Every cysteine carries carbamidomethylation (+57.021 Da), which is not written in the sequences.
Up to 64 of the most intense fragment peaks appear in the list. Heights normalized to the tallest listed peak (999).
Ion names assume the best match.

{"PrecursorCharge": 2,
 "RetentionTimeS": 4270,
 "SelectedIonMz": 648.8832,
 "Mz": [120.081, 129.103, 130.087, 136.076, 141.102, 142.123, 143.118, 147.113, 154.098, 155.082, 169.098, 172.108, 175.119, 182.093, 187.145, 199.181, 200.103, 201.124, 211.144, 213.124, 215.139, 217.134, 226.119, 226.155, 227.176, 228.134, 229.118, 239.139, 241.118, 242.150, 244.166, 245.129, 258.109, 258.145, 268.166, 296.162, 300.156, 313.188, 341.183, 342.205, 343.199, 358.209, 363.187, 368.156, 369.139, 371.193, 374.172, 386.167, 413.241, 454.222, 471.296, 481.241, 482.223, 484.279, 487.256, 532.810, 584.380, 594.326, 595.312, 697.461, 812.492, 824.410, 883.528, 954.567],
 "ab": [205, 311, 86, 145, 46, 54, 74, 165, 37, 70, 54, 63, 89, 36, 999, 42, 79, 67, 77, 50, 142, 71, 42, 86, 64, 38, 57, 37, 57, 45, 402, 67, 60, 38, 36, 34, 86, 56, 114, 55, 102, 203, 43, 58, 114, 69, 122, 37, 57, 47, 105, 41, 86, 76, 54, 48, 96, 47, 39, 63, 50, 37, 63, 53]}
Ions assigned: 147.113 -> y(1)+ +K, 244.166 -> y(2)+ +P, 358.209 -> y(3)+ +N, 471.296 -> y(4)+ +L, 584.380 -> y(5)+ +L, 697.461 -> y(6)+ +L, 812.492 -> y(7)+ +D, 883.528 -> y(8)+ +A, 954.567 -> y(9)+ +A, 215.139 -> b(2)+ +TI, 343.199 -> b(3)+ +Q, 129.103 -> y(1)-H2O+, 130.087 -> y(1)-NH3+, 226.155 -> y(2)-H2O+, 341.183 -> y(3)-NH3+, 532.810 -> y(10)-H2O++, 187.145 -> a(2)+, 172.108 -> int(QA-CO), 199.181 -> int(LL-CO), 200.103 -> int(QA), 201.124 -> int(DL-CO), 227.176 -> int(LL), 228.134 -> int(LN), 229.118 -> int(DL), 242.150 -> int(IQ), 258.109 -> int(AAD), 300.156 -> int(ADL), 313.188 -> int(IQA), 342.205 -> int(DLL), 371.193 -> int(AADL), 386.167 -> int(QAAD), 413.241 -> int(ADLL)
Match: TIQAADLLLNPK
ID confidence: confident
Mods: none | Calculated mass: 1295.7449 Da | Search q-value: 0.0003 | Source protein: Enoate reductase, putative (TDE_2205, Q73KL3) | Residues: 539-550

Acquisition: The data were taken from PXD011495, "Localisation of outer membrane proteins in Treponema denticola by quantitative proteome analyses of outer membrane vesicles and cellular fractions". The biological material was derived from Treponema denticola ATCC 35405. Recorded for this sample: strain: ATCC 35405. Digestion protease: trypsin. Instrument: Q Exactive (fragmentation by HCD).